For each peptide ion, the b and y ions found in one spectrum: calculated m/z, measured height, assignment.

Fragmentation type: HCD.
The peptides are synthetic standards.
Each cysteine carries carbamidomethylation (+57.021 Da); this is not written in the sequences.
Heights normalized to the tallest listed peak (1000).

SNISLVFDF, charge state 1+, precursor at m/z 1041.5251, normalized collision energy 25
<peaks>
202.082 ... 200 (b2+)
281.113 ... 130 (y2+)
315.166 ... 310 (b3+)
402.198 ... 250 (b4+)
428.182 ... 190 (y3+)
515.282 ... 570 (b5+)
614.351 ... 1000 (b6+)
761.419 ... 370 (b7+)
840.450 ... 70 (y7+)
876.446 ... 120 (b8+)
</peaks>

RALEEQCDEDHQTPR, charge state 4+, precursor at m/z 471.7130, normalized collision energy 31
<peaks>
175.119 ... 80 (y1+)
228.146 ... 400 (b2+)
272.172 ... 310 (y2+)
300.161 ... 30 (b5++)
319.672 ... 190 (y5++)
341.230 ... 820 (b3+)
373.219 ... 210 (y3+)
377.186 ... 130 (y6++)
386.493 ... 50 (y9+++)
441.707 ... 130 (y7++)
444.206 ... 30 (b7++)
470.272 ... 1000 (b4+)
499.220 ... 590 (y8++)
501.278 ... 340 (y4+)
579.236 ... 800 (y9++)
599.315 ... 500 (b5+)
638.337 ... 270 (y5+)
643.265 ... 30 (y10++)
707.786 ... 30 (y11++)
727.373 ... 110 (b6+)
753.364 ... 120 (y6+)
882.406 ... 90 (y7+)
997.433 ... 60 (y8+)
</peaks>

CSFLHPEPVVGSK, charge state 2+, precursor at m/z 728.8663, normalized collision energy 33
<peaks>
147.113 ... 250 (y1+)
234.145 ... 160 (y2+)
248.070 ... 160 (b2+)
291.166 ... 360 (y3+)
390.235 ... 260 (y4+)
395.138 ... 530 (b3+)
475.259 ... 180 (y9++)
484.718 ... 90 (b8++)
508.222 ... 110 (b4+)
534.253 ... 40 (b9++)
586.356 ... 450 (y6+)
605.335 ... 50 (y11++)
612.298 ... 20 (b11++)
645.281 ... 440 (b5+)
648.851 ... 40 (y12++)
715.398 ... 60 (y7+)
812.451 ... 1000 (y8+)
871.377 ... 100 (b7+)
949.510 ... 270 (y9+)
968.429 ... 10 (b8+)
1062.594 ... 60 (y10+)
1067.498 ... 140 (b9+)
1166.566 ... 80 (b10+)
1209.663 ... 20 (y11+)
1223.588 ... 60 (b11+)
1310.620 ... 30 (b12+)
</peaks>

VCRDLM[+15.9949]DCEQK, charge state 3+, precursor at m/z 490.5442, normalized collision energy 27
<peaks>
147.113 ... 70 (y1+)
260.106 ... 30 (b2+)
266.121 ... 40 (b4++)
275.171 ... 60 (y2+)
322.663 ... 40 (b5++)
340.139 ... 10 (y5++)
396.181 ... 60 (b6++)
404.214 ... 20 (y3+)
413.657 ... 40 (y6++)
453.694 ... 50 (b7++)
470.199 ... 30 (y7++)
531.234 ... 100 (b4+)
533.709 ... 20 (b8++)
564.245 ... 120 (y4+)
598.231 ... 50 (b9++)
605.763 ... 210 (y9++)
644.318 ... 130 (b5+)
662.260 ... 30 (b10++)
679.272 ... 280 (y5+)
685.779 ... 1000 (y10++)
791.354 ... 20 (b6+)
826.307 ... 50 (y6+)
906.381 ... 30 (b7+)
1066.411 ... 10 (b8+)
1195.454 ... 10 (b9+)
</peaks>

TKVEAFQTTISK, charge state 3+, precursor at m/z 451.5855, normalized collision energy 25
<peaks>
147.113 ... 80 (y1+)
224.642 ... 20 (y4++)
230.150 ... 170 (b2+)
234.145 ... 300 (y2+)
265.153 ... 50 (b5++)
275.166 ... 50 (y5++)
329.218 ... 60 (b3+)
338.687 ... 100 (b6++)
339.195 ... 60 (y6++)
347.229 ... 170 (y3+)
402.716 ... 90 (b7++)
412.729 ... 50 (y7++)
448.277 ... 300 (y4+)
453.240 ... 30 (b8++)
458.261 ... 110 (b4+)
503.764 ... 10 (b9++)
529.298 ... 640 (b5+)
549.324 ... 1000 (y5+)
560.306 ... 70 (b10++)
626.351 ... 20 (y11++)
676.366 ... 280 (b6+)
677.383 ... 420 (y6+)
804.425 ... 60 (b7+)
824.451 ... 30 (y7+)
895.488 ... 20 (y8+)
1006.520 ... 10 (b9+)
</peaks>

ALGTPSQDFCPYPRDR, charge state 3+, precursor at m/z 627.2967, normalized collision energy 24
<peaks>
175.119 ... 20 (y1+)
185.128 ... 120 (b2+)
242.150 ... 40 (b3+)
343.198 ... 110 (b4+)
555.761 ... 50 (y8++)
613.275 ... 20 (y9++)
677.304 ... 20 (y10++)
720.820 ... 40 (y11++)
769.346 ... 1000 (y12++)
819.870 ... 40 (y13++)
848.381 ... 600 (y14++)
</peaks>

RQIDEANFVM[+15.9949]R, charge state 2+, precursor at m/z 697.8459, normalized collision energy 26
<peaks>
175.119 ... 250 (y1+)
285.167 ... 20 (b2+)
398.251 ... 40 (b3+)
487.738 ... 70 (b8++)
513.278 ... 1000 (b4+)
537.272 ... 20 (b9++)
568.291 ... 20 (y4+)
610.790 ... 40 (b10++)
642.321 ... 200 (b5+)
682.334 ... 20 (y5+)
713.358 ... 20 (b6+)
753.371 ... 120 (y6+)
827.401 ... 90 (b7+)
882.414 ... 530 (y7+)
974.469 ... 90 (b8+)
997.441 ... 50 (y8+)
1073.537 ... 150 (b9+)
1110.525 ... 40 (y9+)
1220.573 ... 90 (b10+)
1238.583 ... 130 (y10+)
</peaks>

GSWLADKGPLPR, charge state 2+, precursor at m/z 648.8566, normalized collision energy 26
<peaks>
145.061 ... 20 (b2+)
175.119 ... 60 (y1+)
272.172 ... 270 (y2+)
331.140 ... 510 (b3+)
334.216 ... 30 (y6++)
385.256 ... 10 (y3+)
391.730 ... 20 (y7++)
427.248 ... 120 (y8++)
444.224 ... 260 (b4+)
482.309 ... 220 (y4+)
483.790 ... 380 (y9++)
515.261 ... 160 (b5+)
539.330 ... 850 (y5+)
576.830 ... 500 (y10++)
620.346 ... 110 (y11++)
630.288 ... 160 (b6+)
667.425 ... 700 (y6+)
758.383 ... 50 (b7+)
782.452 ... 520 (y7+)
815.405 ... 80 (b8+)
853.489 ... 1000 (y8+)
966.573 ... 280 (y9+)
1025.542 ... 80 (b10+)
1122.594 ... 10 (b11+)
1152.652 ... 30 (y10+)
</peaks>